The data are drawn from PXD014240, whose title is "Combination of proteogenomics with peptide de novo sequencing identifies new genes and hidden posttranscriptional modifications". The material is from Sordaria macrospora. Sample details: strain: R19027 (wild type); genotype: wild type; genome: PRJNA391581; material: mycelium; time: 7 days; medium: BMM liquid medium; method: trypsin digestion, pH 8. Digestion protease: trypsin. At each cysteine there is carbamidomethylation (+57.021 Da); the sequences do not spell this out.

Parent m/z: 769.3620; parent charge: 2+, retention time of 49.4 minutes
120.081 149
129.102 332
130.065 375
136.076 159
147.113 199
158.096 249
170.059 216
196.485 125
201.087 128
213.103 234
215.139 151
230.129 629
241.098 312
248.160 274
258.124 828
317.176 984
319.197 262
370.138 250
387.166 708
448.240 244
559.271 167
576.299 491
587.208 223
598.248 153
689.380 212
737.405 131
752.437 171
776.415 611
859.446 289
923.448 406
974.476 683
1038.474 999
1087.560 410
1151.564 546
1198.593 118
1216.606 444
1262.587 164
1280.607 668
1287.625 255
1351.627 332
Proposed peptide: WAELDM[+15.9949]SIQEATK (99%)
Modified residues: oxidation on M6
Chemical formula: C66H104N16O24S
Protein match: Protein SDS23 (SMACR_03525, A0A8S9A3Z6)
Protein positions: 129-141
Taxon: Sordaria macrospora
Order not shown by the fragments: none
Annotated peaks: y1-18 = 129.10 | y1 = 147.11 | AE internal = 201.09 | a2 = 230.13 | y2 = 248.16 | b2 = 258.12 | y3 = 319.20 | b3 = 387.17 | y4 = 448.24 | y5-17 = 559.27 | y5 = 576.30 | y6 = 689.38 | y7 = 776.42 | y8-64 = 859.45 | y8 = 923.45 | y9-64 = 974.48 | y9 = 1038.47 | y10-64 = 1087.56 | y10 = 1151.56 | y11-64 = 1216.61 | y11-18 = 1262.59 | y11 = 1280.61 | y12 = 1351.63